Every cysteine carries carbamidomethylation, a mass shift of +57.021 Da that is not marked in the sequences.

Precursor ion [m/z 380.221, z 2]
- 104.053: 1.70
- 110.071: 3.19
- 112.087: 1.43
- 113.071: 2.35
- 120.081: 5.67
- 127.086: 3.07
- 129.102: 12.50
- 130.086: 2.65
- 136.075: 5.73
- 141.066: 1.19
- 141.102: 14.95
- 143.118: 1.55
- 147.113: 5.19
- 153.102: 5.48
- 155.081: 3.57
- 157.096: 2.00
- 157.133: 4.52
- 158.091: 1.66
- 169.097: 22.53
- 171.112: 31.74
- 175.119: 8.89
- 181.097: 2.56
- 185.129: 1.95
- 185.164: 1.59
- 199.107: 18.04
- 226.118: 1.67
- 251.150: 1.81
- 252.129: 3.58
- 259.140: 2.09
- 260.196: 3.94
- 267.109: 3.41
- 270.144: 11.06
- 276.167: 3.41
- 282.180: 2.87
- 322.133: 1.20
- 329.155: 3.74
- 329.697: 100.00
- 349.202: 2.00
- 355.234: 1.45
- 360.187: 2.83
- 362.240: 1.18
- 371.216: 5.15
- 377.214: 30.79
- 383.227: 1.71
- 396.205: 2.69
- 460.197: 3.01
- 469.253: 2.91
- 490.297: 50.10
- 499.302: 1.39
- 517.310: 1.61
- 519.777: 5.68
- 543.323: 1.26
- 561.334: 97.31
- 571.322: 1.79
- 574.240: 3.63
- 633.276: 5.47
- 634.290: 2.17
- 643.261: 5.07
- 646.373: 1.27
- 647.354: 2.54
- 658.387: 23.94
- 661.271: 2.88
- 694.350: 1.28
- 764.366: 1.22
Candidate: TPAITTR - 0.99
Mods: none; Calculated mass: 758.4287 Da; Bonds covered: 6 of 6; Measured neutral mass: 758.427 Da; Order taken from the database: none
Annotation: immonium R-NH3 at 112.087 | internal-PA-CO at 141.102 | internal-AI-CO at 157.133 | y1-NH3 at 158.091 | internal-PA at 169.097 | a2 at 171.112 | y1 at 175.119 | b2-H2O at 181.097 | internal-AI at 185.129 | b2 at 199.107 | y2-NH3 at 259.140 | b3 at 270.144 | y2 at 276.167 | internal-PAI at 282.180 | y6++ at 329.697 | a4 at 355.234 | y3-NH3 at 360.187 | prec-H2O++ at 371.216 | y3 at 377.214 | b4 at 383.227 | y4 at 490.297 | y5-H2O at 543.323 | y5 at 561.334 | y6 at 658.387

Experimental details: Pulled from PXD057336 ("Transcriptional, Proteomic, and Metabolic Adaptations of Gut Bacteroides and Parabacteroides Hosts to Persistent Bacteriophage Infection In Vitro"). The protease used was trypsin. Tandem mass spectra were obtained on Orbitrap Exploris 480 by means of HCD fragmentation.